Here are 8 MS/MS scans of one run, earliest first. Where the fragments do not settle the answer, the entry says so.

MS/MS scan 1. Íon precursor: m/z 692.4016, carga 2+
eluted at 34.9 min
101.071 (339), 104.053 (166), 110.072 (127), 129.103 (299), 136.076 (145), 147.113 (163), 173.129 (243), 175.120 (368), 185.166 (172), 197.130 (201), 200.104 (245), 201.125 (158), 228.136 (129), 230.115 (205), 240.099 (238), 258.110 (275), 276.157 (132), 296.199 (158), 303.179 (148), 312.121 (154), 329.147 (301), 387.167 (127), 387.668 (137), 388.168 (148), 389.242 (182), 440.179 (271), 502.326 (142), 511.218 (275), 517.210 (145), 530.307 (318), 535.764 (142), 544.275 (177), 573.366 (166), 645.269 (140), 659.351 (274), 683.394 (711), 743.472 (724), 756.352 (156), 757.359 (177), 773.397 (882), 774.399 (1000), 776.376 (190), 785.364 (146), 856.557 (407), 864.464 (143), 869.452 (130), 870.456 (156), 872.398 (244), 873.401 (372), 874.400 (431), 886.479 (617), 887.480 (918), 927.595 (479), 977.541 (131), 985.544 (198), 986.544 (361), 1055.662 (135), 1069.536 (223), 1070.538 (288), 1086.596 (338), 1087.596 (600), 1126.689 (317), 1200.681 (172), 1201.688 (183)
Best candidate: QEAQALGLALLEK (very strong)
Ion assignments: 101.071 a1 | 129.103 y1-H2O | 147.113 y1 | 230.115 a2 | 240.099 b2-H2O | 258.110 b2 | 276.157 y2 | 312.121 b3-NH3 | 329.147 b3 | 389.242 y3 | 440.179 b4-NH3 | 502.326 y4 | 511.218 b5-NH3 | 573.366 y5 | 683.394 p-H2O 2+ | 743.472 y7 | 856.557 y8 | 864.464 b9-H2O | 927.595 y9 | 977.541 b10-H2O | 1055.662 y10 | 1126.689 y11
Likely also present: MGAEQQQVITVLNENLQR (3+), giving 175.120 y1 | 303.179 y2 | 517.210 b5 | 530.307 y4 | 645.269 b6 | 659.351 y5 | 773.397 y6 | 872.398 b8 | 886.479 y7 | 985.544 y8 | 1086.596 y9

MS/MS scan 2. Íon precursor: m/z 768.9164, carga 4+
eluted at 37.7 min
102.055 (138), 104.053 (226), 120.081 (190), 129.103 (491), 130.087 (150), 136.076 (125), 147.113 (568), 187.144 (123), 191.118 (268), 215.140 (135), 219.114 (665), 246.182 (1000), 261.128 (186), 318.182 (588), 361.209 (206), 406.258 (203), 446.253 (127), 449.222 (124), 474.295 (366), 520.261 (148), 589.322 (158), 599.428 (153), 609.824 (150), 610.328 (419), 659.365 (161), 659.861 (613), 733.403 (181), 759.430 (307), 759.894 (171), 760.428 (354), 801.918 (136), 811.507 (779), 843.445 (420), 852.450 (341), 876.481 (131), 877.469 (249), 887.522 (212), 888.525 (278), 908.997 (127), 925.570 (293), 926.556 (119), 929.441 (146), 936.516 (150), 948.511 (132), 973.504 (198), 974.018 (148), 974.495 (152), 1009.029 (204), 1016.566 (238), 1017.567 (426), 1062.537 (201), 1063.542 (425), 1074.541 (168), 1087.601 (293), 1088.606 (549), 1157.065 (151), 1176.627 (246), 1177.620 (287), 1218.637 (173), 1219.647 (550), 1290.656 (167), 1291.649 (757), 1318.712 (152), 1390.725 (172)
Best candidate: SGSSLQKGESLKDTALTLEAMNPDVLVIR (strong)
Ion assignments: 102.055 E immonium | 104.053 M immonium | 406.258 y7 2+ | 599.428 y5 | 801.918 b16 2+ | 811.507 y7 | 843.445 b17-H2O 2+ | 852.450 b17 2+ | 908.997 b18 2+ | 973.504 b19 2+ | 1009.029 b20 2+ | 1074.541 b11

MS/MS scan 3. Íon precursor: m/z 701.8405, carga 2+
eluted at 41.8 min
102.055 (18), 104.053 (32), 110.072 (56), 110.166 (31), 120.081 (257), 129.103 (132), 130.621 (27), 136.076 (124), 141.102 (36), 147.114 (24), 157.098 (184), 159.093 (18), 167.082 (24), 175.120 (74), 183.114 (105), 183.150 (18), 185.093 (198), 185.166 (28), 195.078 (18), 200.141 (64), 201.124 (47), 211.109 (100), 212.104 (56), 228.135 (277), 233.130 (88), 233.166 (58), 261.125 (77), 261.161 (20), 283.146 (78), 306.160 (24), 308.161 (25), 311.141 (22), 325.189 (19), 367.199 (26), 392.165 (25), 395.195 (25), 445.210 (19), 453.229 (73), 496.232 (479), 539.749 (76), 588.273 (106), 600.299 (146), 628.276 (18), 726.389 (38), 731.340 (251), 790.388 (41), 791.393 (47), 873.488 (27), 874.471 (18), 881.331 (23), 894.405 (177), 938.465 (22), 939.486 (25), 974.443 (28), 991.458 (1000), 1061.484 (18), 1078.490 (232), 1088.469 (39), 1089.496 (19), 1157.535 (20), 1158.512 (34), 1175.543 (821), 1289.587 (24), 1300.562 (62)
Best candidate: INPSPYMFFMR (very strong)
Ion assignments: 104.053 M immonium | 120.081 F immonium | 136.076 Y immonium | 157.098 PS-CO internal | 167.082 PS-H2O internal | 175.120 y1 | 185.093 PS internal | 200.141 a2 | 211.109 b2-NH3 | 212.104 NP internal | 228.135 b2 | 233.130 PY-CO internal | 261.125 PY internal | 306.160 y2 | 308.161 b3-NH3 | 325.189 b3 | 392.165 PYM internal | 395.195 b4-NH3 | 445.210 PSPY internal | 453.229 y3 | 496.232 y7 2+ | 539.749 y8 2+ | 588.273 y9 2+ | 600.299 y4 | 731.340 y5 | 894.405 y6 | 991.458 y7 | 1078.490 y8 | 1157.535 y9-H2O | 1158.512 y9-NH3 | 1175.543 y9 | 1289.587 y10

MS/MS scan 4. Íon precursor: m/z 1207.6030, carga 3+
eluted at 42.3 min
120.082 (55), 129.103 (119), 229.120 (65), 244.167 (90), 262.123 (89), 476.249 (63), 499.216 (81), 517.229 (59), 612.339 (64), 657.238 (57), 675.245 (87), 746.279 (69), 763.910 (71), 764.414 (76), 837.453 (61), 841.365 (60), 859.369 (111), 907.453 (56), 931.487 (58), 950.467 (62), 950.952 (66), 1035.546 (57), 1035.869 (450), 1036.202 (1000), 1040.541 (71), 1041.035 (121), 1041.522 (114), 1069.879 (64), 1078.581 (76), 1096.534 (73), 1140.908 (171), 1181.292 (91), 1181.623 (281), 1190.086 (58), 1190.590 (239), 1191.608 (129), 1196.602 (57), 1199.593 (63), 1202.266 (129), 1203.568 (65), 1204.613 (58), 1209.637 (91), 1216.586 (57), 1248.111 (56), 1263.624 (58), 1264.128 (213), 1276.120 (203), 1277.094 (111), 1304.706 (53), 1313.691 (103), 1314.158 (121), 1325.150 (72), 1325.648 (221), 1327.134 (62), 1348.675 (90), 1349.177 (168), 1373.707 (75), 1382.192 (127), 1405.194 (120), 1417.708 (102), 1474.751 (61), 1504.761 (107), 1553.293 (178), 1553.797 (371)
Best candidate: ATGGETPPTIAVFPSDHMLGDIPRWQAALDEATR (weak)
Ion assignments: 120.082 F immonium | 476.249 y4 | 499.216 b6-H2O | 517.229 b6 | 763.910 y13 2+ | 764.414 y13 2+ isotope | 907.453 b10-H2O | 1040.541 y18 2+ | 1041.035 y18 2+ isotope | 1190.086 y21 2+ | 1263.624 y22 2+ | 1348.675 y24 2+ | 1349.177 y24 2+ isotope

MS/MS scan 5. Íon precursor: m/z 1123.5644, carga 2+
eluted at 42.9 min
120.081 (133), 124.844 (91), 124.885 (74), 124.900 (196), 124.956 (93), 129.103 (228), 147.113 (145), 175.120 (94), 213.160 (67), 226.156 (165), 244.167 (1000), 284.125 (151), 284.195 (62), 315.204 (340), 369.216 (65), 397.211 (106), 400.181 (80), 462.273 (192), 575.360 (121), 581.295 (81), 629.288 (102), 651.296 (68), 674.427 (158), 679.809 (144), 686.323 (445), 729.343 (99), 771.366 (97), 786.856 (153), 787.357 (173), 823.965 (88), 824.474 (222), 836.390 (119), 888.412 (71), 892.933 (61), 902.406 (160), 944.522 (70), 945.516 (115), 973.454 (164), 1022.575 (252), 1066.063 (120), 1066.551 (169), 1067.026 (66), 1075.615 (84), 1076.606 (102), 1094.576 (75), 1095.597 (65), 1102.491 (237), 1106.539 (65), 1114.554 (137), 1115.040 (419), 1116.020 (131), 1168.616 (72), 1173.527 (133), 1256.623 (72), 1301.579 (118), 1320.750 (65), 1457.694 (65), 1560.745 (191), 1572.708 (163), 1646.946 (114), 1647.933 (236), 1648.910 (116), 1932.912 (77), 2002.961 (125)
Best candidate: DLERDAAMAEAQGVDVLFAPK (very strong)
Ion assignments: 120.081 F immonium | 129.103 y1-H2O | 147.113 y1 | 213.160 VL internal | 226.156 y2-H2O | 244.167 y2 | 315.204 y3 | 462.273 y4 | 575.360 y5 | 629.288 b5 | 651.296 b12 2+ | 674.427 y6 | 679.809 b13 2+ | 729.343 b14 2+ | 771.366 b7 | 786.856 b15 2+ | 787.357 b15 2+ isotope | 836.390 b16 2+ | 892.933 b17 2+ | 902.406 b8 | 973.454 b9 | 1066.063 y20 2+ | 1102.491 b10 | 1114.554 p-H2O 2+ | 1173.527 b11 | 1301.579 b12 | 1572.708 b15 | 2002.961 b19

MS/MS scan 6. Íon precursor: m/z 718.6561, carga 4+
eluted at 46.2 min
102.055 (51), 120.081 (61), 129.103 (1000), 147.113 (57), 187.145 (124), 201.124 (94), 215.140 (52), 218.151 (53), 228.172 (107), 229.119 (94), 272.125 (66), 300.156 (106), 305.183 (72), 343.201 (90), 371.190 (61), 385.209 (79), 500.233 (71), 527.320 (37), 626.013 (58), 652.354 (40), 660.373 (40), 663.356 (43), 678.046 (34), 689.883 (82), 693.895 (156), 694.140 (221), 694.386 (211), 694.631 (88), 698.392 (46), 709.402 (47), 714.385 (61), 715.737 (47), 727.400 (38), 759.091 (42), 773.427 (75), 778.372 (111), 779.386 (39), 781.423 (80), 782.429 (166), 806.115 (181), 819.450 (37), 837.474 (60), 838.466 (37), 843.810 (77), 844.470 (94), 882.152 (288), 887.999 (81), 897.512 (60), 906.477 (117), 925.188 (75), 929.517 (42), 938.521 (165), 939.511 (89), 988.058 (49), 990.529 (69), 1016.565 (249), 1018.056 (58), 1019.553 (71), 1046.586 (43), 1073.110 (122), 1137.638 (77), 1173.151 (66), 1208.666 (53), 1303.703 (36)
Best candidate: VKDLAAELGVTTKELGQVLKDMNISAK (very strong)
Ion assignments: 102.055 E immonium | 129.103 y1-H2O | 147.113 y1 | 201.124 y2-NH3 | 218.151 y2 | 228.172 b2 | 229.119 DL internal | 272.125 AAE internal | 300.156 DLA internal | 305.183 y3 | 343.201 b3 | 385.209 LAAE internal | 527.320 b5 | 626.013 y17 3+ | 652.354 y12 2+ | 663.356 y6 | 678.046 y19 3+ | 709.402 b7-H2O | 715.737 y20 3+ | 727.400 b7 | 773.427 y14 2+ | 778.372 y7 | 782.429 y22 3+ | 806.115 y23 3+ | 837.474 y15 2+ | 843.810 y24 3+ | 882.152 y25 3+ | 887.999 y16 2+ | 897.512 b9 | 906.477 y8 | 929.517 y17-H2O 2+ | 938.521 y17 2+ | 988.058 y18 2+ | 1016.565 y19 2+ | 1019.553 y9 | 1073.110 y20 2+ | 1137.638 y21 2+ | 1173.151 y22 2+ | 1208.666 y23 2+ | 1303.703 y12

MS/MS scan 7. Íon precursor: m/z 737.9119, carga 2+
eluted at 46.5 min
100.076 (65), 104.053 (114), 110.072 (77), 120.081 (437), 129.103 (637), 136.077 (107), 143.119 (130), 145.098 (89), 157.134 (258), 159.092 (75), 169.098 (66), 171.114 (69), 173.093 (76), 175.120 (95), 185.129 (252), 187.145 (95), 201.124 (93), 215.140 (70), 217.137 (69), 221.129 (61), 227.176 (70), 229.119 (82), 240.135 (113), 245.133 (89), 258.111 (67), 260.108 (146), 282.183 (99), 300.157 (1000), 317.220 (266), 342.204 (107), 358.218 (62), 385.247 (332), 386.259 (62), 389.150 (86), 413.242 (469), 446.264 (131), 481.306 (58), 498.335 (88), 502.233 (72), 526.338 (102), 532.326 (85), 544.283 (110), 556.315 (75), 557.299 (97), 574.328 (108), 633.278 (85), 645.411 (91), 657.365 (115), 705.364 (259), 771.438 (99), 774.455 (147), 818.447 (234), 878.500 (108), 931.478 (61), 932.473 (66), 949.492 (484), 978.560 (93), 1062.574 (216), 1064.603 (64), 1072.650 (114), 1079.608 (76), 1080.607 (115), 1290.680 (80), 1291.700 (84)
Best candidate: LADLIMLMQEKGL (very strong)
Ion assignments: 104.053 M immonium | 157.134 a2 | 171.114 y2-H2O | 185.129 b2 | 201.124 DL-CO internal | 217.137 IM-CO internal | 227.176 LI internal | 229.119 DL internal | 245.133 IM internal | 258.111 QE internal | 260.108 MQ internal | 300.157 b3 | 317.220 y3 | 342.204 DLI internal | 358.218 LIM internal | 385.247 a4 | 389.150 MQE internal | 413.242 b4 | 446.264 y4 | 502.233 LMQE internal | 556.315 y5-H2O | 557.299 y5-NH3 | 574.328 y5 | 657.365 b6 | 705.364 y6 | 818.447 y7 | 931.478 y8-H2O | 932.473 y8-NH3 | 949.492 y8 | 1062.574 y9 | 1290.680 y11

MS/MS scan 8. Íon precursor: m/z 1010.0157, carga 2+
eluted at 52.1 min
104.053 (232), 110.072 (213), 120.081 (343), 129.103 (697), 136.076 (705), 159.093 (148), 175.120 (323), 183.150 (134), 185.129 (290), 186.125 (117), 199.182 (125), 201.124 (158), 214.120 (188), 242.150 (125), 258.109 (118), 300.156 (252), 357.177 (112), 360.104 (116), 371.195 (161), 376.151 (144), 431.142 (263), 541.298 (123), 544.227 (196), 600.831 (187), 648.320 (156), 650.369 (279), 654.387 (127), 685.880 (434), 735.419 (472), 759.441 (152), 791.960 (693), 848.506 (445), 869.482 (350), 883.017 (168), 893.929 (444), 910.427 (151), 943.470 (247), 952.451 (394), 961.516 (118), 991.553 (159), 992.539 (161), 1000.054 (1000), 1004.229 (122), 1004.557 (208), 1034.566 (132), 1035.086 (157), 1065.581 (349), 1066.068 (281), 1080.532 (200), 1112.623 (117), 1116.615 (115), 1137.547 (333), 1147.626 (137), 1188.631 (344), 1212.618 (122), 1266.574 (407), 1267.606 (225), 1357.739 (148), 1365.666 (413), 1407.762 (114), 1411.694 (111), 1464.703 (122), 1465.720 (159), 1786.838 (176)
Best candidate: LALGEAVVEGGIFDYFYR (very strong)
Ion assignments: 120.081 F immonium | 136.076 Y immonium | 175.120 y1 | 185.129 b2 | 242.150 ALG internal | 258.109 GEA internal | 300.156 LGE internal | 357.177 GEAV internal | 371.195 ALGE internal | 648.320 y4 | 654.387 b7 | 910.427 y6 | 1080.532 y8 | 1137.547 y9 | 1266.574 y10 | 1365.666 y11 | 1464.703 y12

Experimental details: Species in the dataset: Nitratidesulfovibrio vulgaris str. Hildenborough and Methanococcus maripaludis S2. Recorded for this sample: material: whole cells; medium: CCMA medium, anaerobic, 37 °C; time: stationary phase. Enzyme used for proteolysis: trypsin. The mass spectrometer used was Orbitrap Exploris 480, with HCD as the fragmentation method.